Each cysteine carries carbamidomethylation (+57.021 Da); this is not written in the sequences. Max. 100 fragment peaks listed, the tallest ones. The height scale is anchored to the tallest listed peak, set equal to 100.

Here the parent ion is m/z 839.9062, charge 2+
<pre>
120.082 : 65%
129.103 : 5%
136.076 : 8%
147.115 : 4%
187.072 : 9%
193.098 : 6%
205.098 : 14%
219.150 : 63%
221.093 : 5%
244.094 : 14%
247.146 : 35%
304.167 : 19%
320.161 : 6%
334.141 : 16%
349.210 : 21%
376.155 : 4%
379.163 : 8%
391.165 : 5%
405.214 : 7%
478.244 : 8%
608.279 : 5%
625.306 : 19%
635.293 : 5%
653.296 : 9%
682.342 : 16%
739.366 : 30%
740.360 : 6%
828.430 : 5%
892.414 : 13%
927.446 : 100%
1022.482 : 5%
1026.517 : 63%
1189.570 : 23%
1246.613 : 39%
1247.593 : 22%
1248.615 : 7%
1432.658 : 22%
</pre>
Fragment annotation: y_1 (147.115), y_3 (349.210), y_4 (478.244), y_6 (682.342), y_7 (739.366), y_9 (927.446), y_10 (1026.517), y_11 (1189.570), y_12 (1246.613), y_14 (1432.658), b_2 (247.146), b_3 (304.167), b_6 (653.296), y_1-18 (129.103), b_6-18 (635.293), a_2 (219.150), int GE (187.072), int GY-28 (193.098), int FG (205.098), int GY (221.093), int GEG (244.094), int GYV (320.161), int FGE (334.141), int FGEG (391.165), Imm-F (120.082), Imm-Y (136.076)
Possible sequences:
1. VFGEGYVSTGGFETTK (0.99)
Modifications: none; Molecular formula: C76H111N17O26; Theoretical neutral mass: 1677.7886 Da; Precursor mass error: +5.5 ppm; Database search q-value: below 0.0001

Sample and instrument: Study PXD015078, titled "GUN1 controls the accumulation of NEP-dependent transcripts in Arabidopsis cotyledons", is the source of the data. Sample: Arabidopsis thaliana. Sample conditions: strain: Col-0; genotype: wild type; material: seedlings (cotyledons); treatment: lincomycin; time: 6 days after sowing; extract: soluble protein fraction. Proteolytic enzyme: trypsin. The measurements were made on Q Exactive.